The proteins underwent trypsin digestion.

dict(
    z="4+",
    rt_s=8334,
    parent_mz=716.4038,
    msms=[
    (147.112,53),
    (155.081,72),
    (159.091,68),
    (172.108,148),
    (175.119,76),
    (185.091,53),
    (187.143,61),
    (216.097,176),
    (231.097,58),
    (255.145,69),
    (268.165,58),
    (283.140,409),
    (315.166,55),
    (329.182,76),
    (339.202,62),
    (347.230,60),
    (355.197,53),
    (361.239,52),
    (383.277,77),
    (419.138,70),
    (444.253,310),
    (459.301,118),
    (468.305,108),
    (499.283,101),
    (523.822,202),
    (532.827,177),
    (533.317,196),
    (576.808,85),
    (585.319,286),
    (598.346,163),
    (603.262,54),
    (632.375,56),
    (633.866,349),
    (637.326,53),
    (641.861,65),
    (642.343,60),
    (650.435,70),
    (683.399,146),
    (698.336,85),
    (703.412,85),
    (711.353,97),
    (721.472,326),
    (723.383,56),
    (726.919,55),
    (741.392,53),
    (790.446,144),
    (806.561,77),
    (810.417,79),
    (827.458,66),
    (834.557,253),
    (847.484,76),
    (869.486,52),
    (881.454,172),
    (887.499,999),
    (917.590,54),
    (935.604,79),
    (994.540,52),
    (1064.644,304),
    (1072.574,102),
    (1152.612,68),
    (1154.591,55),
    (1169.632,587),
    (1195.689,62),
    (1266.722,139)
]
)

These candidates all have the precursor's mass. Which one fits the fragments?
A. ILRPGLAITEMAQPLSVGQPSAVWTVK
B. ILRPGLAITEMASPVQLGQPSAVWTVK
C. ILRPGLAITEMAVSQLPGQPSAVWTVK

Best fit: C
Matched b and y ions: 22 for A, 22 for B and 27 for C.

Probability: 0.99
Interpreted peaks: 887.499 = y8 | 1169.632 = y11 | 283.140 = int(PGQ) | 633.866 = b12^2+ | 721.472 = b7 | 444.253 = y8^2+ | 1064.644 = b10 | 585.319 = y11^2+ | 834.557 = b8 | 523.822 = b10-18^2+ | 532.827 = b10^2+ | 216.097 = int(SQ) | 598.346 = b11^2+ | 683.399 = b13^2+ | 790.446 = y7 | 1266.722 = b12 | 459.301 = b9-18^2+ | 468.305 = b9^2+ | 1072.574 = y10 | 703.412 = y6 | 576.808 = y11-17^2+ | 935.604 = b9 | 383.277 = b3 | 806.561 = a8 | 847.484 = b16^2+ | 329.182 = int(SQL) | 155.081 = int(PG) | 650.435 = b6 | 1152.612 = y11-17 | 159.091 = Imm-W | 641.861 = y12^2+ | 339.202 = int(QLP) | 1195.689 = b11 | 347.230 = y3 | 268.165 = int(PGL) | 231.097 = int(TE) | 632.375 = y5 | 726.919 = b14^2+ | 315.166 = int(VSQ) | 917.590 = b9-18 | 355.197 = int(PSAV) | 147.112 = y1 | 185.091 = int(PS) | 869.486 = y8-18 | 361.239 = b7^2+